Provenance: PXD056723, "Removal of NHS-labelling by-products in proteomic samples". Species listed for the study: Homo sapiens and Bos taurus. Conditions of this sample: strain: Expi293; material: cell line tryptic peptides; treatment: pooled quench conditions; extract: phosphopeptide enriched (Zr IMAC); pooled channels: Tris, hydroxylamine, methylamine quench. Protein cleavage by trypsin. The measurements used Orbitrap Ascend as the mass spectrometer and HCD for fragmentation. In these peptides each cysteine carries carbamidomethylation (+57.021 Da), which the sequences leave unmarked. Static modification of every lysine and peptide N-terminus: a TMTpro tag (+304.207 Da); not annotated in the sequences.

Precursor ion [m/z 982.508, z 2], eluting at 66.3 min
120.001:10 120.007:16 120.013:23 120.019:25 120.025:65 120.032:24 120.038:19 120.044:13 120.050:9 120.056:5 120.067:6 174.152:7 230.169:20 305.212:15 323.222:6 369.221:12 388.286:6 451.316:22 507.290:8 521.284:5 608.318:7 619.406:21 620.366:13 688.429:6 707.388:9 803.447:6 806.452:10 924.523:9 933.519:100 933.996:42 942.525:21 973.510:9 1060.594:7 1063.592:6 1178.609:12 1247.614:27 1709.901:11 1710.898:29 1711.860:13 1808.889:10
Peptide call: SESVVSGLDS[Phospho]PAK, almost certain
Molecular formula: C69[13C]14H141N16[15N]4O31P
Calculated mass: 1963.0160 Da
Matched intensity: 38%
Backbone bonds with an ion: 8 of 12
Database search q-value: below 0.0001
Protein's organism: Homo sapiens
Measured neutral mass: 1963.001 Da
Order taken from the database: S1-E2, S6-L8, P11-A12
Identified fragments: 933.519 [p-H3PO4++]; 1247.614 [b10-H3PO4]; 451.316 [y1]; 619.406 [y3]; 305.212 [whole tag]; 1178.609 [b9]; 806.452 [b5]; 973.510 [p-H2O++]; 707.388 [b4]; 1060.594 [y8-H3PO4]; 608.318 [b3]; 688.429 [y4-H3PO4]; 803.447 [y5-H3PO4]; 1063.592 [b8]; 521.284 [b2]